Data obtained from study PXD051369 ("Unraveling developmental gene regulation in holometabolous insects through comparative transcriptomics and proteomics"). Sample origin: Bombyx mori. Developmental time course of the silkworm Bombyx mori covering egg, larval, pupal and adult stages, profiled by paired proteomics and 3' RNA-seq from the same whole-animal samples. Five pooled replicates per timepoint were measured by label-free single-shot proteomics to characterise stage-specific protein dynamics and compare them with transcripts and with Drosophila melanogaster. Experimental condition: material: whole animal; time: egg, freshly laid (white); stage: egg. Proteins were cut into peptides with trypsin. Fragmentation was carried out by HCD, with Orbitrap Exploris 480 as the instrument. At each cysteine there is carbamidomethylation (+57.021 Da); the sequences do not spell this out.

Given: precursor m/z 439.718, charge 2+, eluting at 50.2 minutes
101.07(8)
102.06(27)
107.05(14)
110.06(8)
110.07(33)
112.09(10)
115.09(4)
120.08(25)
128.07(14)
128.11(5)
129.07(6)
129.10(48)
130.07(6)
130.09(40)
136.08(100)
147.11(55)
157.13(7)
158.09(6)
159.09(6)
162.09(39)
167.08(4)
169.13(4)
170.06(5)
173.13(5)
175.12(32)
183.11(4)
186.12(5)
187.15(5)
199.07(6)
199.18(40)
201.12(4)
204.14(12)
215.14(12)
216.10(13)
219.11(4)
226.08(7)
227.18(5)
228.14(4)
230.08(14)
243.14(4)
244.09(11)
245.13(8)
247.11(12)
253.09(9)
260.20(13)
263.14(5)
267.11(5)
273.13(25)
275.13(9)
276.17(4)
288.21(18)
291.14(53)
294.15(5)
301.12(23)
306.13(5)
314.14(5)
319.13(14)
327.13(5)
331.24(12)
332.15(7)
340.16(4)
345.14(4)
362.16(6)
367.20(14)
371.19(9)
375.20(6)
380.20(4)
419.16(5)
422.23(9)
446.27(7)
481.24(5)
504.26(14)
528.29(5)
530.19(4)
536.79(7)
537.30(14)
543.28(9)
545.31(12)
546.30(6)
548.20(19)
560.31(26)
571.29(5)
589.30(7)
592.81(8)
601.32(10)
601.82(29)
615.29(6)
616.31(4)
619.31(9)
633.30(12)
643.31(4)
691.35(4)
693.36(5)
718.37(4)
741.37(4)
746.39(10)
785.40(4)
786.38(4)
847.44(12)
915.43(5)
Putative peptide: [Delta:H(2)C(2)]-EYNDALK
Estimated confidence: likely, 80%
Interpreted peaks: y1+ (147.11); y2+ (260.20); y3+ (331.24); y4+ (446.27); y5+ (560.31); b2+ (319.13); b4+ (548.20); y1-H2O+ (129.10); y1-NH3+ (130.09); y5-NH3+ (543.28); b4-H2O+ (530.19); a1+ (128.07); a2+ (291.14); internal NDA (301.12); imm(E) (102.06); imm(Y) (136.08)